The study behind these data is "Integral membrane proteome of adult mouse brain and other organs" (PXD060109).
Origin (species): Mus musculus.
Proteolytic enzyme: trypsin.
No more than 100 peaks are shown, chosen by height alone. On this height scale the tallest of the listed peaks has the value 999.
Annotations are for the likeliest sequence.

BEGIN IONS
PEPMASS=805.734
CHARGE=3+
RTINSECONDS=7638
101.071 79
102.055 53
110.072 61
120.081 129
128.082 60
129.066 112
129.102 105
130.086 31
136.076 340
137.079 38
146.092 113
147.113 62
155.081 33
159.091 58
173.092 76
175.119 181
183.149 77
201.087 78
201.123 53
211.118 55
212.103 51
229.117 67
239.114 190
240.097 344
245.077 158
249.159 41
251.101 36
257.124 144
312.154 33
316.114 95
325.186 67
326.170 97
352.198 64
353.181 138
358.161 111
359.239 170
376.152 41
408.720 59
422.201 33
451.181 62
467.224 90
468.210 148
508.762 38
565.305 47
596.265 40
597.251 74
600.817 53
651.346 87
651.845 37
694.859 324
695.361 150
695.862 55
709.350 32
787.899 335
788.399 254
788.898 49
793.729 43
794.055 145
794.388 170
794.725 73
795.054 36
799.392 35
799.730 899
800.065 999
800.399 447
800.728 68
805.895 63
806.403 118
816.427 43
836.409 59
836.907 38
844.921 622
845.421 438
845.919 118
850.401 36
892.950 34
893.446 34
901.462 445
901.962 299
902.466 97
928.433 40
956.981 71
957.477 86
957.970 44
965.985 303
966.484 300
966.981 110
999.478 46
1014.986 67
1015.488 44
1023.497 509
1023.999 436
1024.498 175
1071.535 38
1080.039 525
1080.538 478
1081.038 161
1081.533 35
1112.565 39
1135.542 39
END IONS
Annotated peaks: 101.07 -> a1 | 102.06 -> E immonium | 155.08 -> int. TA-H2O | 159.09 -> W immonium | 173.09 -> int. TA | 175.12 -> y1 | 201.09 -> int. AE | 201.12 -> int. LD-CO | 229.12 -> int. LD | 239.11 -> b2-H2O | 240.10 -> b2-NH3 | 245.08 -> int. DE | 257.12 -> b2 | 316.11 -> int. EGE | 352.20 -> b3-H2O | 353.18 -> b3-NH3 | 358.16 -> int. LDE | 359.24 -> y3 | 408.72 -> y7(2+) | 467.22 -> b4-H2O | 468.21 -> b4-NH3 | 508.76 -> y9(2+) | 565.31 -> y10(2+) | 596.27 -> b5-H2O | 597.25 -> b5-NH3 | 600.82 -> y11(2+) | 651.35 -> y12(2+) | 651.85 -> y12(2+) 13C | 694.86 -> y13(2+) | 695.36 -> y13(2+) 13C | 695.86 -> y13(2+) 13C2 | 709.35 -> b6-H2O | 787.90 -> y14(2+) | 788.40 -> y14(2+) 13C | 788.90 -> y14(2+) 13C2 | 799.73 -> precursor-H2O(3+) | 800.07 -> precursor-H2O(3+) 13C | 800.40 -> precursor-H2O(3+) 13C2 | 800.73 -> precursor-H2O(3+) 13C3 | 816.43 -> y7 | 836.41 -> y15-NH3(2+) | 836.91 -> y15-NH3(2+) 13C | 844.92 -> y15(2+) | 845.42 -> y15(2+) 13C | 845.92 -> y15(2+) 13C2 | 892.95 -> y16-NH3(2+) | 893.45 -> y16-NH3(2+) 13C | 901.46 -> y16(2+) | 901.96 -> y16(2+) 13C | 902.47 -> y16(2+) 13C2 | 956.98 -> y17-H2O(2+) | 957.48 -> y17-H2O(2+) 13C | 965.99 -> y17(2+) | 966.48 -> y17(2+) 13C | 966.98 -> y17(2+) 13C2 | 999.48 -> y9-NH3 | 1014.99 -> y18-NH3(2+) | 1015.49 -> y18-NH3(2+) 13C | 1023.50 -> y18(2+) | 1024.00 -> y18(2+) 13C | 1024.50 -> y18(2+) 13C2 | 1071.54 -> y19-NH3(2+) | 1080.04 -> y19(2+) | 1080.54 -> y19(2+) 13C | 1081.04 -> y19(2+) 13C2 | 1081.53 -> y19(2+) 13C3 | 1112.57 -> y10-NH3 | 1135.54 -> y20-NH3(2+)
Best match: QQLDELNWSTALAEGERDALR
Probability correct: 99%
PTMs: none
Calculated monoisotopic mass: 2414.1826 Da
Share of listed intensity explained: 83%
Backbone bonds with an ion: 14 of 20
Protein: Synemin (Synm, Q70IV5)
Position in protein: 69-89
Protein's organism: Mus musculus
Measured neutral mass: 2414.180 Da
Residues whose order the peaks leave open: A13-E14, G15-D18, A19-L20